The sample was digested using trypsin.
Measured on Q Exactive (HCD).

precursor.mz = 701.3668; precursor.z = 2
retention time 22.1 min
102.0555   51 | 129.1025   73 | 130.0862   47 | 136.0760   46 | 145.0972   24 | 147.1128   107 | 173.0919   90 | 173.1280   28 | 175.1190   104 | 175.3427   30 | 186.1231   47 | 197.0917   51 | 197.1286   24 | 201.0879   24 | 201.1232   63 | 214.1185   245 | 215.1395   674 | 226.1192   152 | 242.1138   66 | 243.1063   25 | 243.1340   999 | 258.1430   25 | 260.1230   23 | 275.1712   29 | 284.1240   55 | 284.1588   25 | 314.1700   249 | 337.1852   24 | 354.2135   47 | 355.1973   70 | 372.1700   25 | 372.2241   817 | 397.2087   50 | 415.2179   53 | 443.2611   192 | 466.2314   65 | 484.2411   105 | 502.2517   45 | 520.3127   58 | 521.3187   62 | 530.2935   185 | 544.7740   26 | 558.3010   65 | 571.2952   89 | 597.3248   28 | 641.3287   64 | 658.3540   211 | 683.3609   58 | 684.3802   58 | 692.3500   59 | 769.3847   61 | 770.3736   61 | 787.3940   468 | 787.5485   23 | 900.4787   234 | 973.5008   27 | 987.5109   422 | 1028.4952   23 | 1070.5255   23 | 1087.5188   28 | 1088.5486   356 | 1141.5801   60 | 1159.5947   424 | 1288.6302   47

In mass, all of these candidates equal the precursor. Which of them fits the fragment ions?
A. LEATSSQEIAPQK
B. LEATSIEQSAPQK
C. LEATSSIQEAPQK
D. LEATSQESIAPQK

The answer is LEATSIEQSAPQK, option B.

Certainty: very high, 99%
Fragment ions: 147.1128 y1+, 275.1712 y2+, 372.2241 y3+, 443.2611 y4+, 530.2935 y5+, 658.3540 y6+, 787.3940 y7+, 900.4787 y8+, 987.5109 y9+, 1088.5486 y10+, 1159.5947 y11+, 1288.6302 y12+, 243.1340 b2+, 314.1700 b3+, 415.2179 b4+, 502.2517 b5+, 129.1025 y1-H2O+, 130.0862 y1-NH3+, 258.1430 y2-NH3+, 354.2135 y3-H2O+, 355.1973 y3-NH3+, 641.3287 y6-NH3+, 769.3847 y7-H2O+, 770.3736 y7-NH3+, 1141.5801 y11-H2O+, 571.2952 y11-H2O++, 397.2087 b4-H2O+, 484.2411 b5-H2O+, 597.3248 b6-H2O+, 215.1395 a2+, 145.0972 AT-CO internal, 173.0919 AT internal, 173.1280 SI-CO internal, 201.0879 EA internal, 201.1232 SI internal, 226.1192 PQ internal, 242.1138 ATS-H2O internal, 260.1230 ATS internal, 102.0555 E immonium